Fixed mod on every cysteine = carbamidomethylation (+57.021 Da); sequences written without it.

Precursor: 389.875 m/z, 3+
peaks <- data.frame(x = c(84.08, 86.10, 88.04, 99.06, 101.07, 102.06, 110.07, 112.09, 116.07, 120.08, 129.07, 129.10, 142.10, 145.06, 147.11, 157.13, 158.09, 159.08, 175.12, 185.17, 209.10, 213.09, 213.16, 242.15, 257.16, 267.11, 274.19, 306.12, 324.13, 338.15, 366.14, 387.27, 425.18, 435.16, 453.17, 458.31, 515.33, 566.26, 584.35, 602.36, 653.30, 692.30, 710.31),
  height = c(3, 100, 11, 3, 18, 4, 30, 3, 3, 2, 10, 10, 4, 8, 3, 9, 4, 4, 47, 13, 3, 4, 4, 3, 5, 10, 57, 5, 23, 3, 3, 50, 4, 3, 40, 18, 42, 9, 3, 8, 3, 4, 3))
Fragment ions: y1 +R = 175.12, y2 +V = 274.19, y3 +L = 387.27, y4 +A = 458.31, y5 +G = 515.33, y6 +S = 602.36, b3 +DAH = 324.13, b4 +E = 453.17, b5 +I = 566.26, b7 +SG = 710.31, y1-NH3 = 158.09, y2-NH3 = 257.16, y6-H2O = 584.35, b3-H2O = 306.12, b4-H2O = 435.16, b7-H2O = 692.30, a1 = 88.04, a2 = 159.08, a4 = 425.18, int(GA-CO) = 101.07, int(GA) = 129.07, int(SG) = 145.06, int(LV-CO) = 185.17, int(AH) = 209.10, int(LV) = 213.16, int(GAL) = 242.15, int(HE) = 267.11, int(AHE) = 338.15, immonium L/I = 86.10, immonium E = 102.06, immonium H = 110.07, immonium R-NH3 = 112.09
Best hit: DAHEISGALVR 99%
PTMs: none; Molecular formula: C49H82N16O17; Intensity explained: 92%; Backbone bonds with an ion: 8 of 10

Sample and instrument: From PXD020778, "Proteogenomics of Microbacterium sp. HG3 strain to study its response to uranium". Sampled organism(s): Microbacterium sp. Recorded for this sample: strain: HG3. The proteins were cleaved with trypsin. Instrument of acquisition: Q Exactive HF.